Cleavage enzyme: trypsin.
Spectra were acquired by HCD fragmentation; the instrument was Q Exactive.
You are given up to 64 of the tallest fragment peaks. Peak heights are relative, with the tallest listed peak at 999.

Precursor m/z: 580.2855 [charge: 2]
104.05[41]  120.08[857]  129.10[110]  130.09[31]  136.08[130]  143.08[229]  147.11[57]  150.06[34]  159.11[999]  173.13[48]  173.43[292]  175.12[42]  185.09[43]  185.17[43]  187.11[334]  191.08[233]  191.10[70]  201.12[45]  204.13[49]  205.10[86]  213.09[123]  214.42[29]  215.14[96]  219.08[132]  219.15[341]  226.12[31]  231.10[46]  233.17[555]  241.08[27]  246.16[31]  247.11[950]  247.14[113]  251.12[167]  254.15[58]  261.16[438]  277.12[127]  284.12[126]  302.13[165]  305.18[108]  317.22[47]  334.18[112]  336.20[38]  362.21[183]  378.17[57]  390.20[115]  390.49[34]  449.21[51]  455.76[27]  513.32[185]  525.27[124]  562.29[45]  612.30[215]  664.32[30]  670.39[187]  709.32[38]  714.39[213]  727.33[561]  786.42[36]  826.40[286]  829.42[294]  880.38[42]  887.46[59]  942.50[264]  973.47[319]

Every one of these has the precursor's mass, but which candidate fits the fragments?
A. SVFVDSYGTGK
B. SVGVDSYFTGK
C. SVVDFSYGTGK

Answer: A, SVFVDSYGTGK. Tally of matched b and y ions: 11 for A, 5 for B and 8 for C.

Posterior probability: 0.99
Fragment ions:
| m/z | ion |
|---|---|
| 147.11 | y1 |
| 204.13 | y2 |
| 305.18 | y3 |
| 362.21 | y4 |
| 525.27 | y5 |
| 612.30 | y6 |
| 727.33 | y7 |
| 826.40 | y8 |
| 973.47 | y9 |
| 187.11 | b2 |
| 334.18 | b3 |
| 129.10 | y1-18 |
| 130.09 | y1-17 |
| 709.32 | y7-18 |
| 159.11 | a2 |
| 219.15 | internal-VF-28 |
| 247.14 | internal-VF |
| 284.12 | internal-VDS-18 |
| 302.13 | internal-VDS |
| 449.21 | internal-FVDS |
| 120.08 | imm(F) |
| 136.08 | imm(Y) |